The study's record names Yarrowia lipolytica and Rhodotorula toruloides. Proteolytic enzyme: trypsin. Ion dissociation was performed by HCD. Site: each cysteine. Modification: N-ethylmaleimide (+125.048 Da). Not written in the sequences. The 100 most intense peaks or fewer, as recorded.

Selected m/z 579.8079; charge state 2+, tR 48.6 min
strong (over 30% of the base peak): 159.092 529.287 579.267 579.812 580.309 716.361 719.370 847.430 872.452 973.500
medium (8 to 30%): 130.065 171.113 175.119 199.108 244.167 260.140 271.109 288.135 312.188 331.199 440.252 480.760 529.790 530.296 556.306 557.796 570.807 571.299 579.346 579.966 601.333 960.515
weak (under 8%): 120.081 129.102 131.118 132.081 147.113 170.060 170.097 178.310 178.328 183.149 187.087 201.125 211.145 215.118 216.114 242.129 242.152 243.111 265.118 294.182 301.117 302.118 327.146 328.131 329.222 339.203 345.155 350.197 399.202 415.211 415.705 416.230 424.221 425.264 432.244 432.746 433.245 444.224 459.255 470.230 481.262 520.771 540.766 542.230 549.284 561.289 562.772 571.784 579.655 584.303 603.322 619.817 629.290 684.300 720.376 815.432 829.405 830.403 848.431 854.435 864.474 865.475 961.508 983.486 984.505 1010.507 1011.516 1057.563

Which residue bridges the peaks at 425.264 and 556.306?
The gap amounts to 131.042; the matching residue is methionine (M) at residue mass 131.040.

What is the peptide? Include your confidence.
TPLQYMLHR
Certainty: 0.99

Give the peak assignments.
175.12 = y1 | 425.26 = y3 | 556.31 = y4 | 719.37 = y5 | 424.22 = y6^2+ | 960.52 = y7 | 480.76 = y7^2+ | 1057.56 = y8 | 529.29 = y8^2+ | 199.11 = b2 | 312.19 = b3 | 440.25 = b4 | 603.32 = b5 | 847.43 = b7 | 984.51 = b8 | 415.71 = y6-17^2+ | 520.77 = y8-17^2+ | 294.18 = b3-18 | 830.40 = b7-17 | 171.11 = a2 | 570.81 = precursor-18^2+ | 571.30 = precursor-17^2+ | 579.81 = precursor^2+ | 339.20 = int(PLQ) | 481.26 = y7^2+ iso1 | 529.79 = y8^2+ iso1 | 530.30 = y8^2+ iso2 | 580.31 = precursor^2+ iso1 | 720.38 = y5 iso1 | 848.43 = b7 iso1

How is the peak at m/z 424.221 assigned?
The m/z 424.221 peak is y6^2+, meaning the last 6 residues (QYMLHR), charge 2+.

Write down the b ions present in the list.
b2, b3, b4, b5, b7 and b8.

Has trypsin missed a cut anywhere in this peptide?
No site was missed.

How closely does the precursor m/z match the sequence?
The deviation from the calculated m/z of 579.8081 is -0.3 ppm.